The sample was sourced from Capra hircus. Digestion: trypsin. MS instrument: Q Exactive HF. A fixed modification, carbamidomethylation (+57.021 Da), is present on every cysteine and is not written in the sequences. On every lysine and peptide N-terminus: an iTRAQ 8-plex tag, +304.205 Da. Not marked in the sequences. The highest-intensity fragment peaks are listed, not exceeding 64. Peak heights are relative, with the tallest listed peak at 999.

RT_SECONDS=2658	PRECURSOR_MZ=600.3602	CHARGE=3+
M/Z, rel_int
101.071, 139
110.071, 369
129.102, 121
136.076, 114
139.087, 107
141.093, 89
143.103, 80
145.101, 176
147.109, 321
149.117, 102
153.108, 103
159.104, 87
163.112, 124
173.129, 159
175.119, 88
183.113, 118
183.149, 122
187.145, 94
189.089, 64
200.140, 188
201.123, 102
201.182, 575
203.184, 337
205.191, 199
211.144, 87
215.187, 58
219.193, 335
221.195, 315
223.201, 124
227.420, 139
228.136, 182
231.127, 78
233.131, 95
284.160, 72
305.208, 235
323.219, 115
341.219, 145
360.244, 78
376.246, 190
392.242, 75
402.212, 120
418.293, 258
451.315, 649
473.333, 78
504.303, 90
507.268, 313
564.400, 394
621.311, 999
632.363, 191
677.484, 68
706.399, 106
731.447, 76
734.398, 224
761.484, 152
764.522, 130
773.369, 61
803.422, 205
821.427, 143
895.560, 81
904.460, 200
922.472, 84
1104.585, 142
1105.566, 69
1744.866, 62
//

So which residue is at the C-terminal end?
K (lysine).

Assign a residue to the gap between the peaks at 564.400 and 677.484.
A difference of 113.084 is observed; it matches leucine or isoleucine (L/I), residue mass 113.084.

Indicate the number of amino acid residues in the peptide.
11 amino acid residues.

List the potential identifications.
  SDNISTISILK (confidence 99%)

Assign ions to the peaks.
b3 621.31, y1 451.32, y2 564.40, b2 507.27, b4 734.40, b5-H2O 803.42, b6-H2O 904.46, b5 821.43, b8-H2O 1104.59, y4 764.52, a4 706.40, b6 922.47, b1 392.24, b8-NH3 1105.57, y3 677.48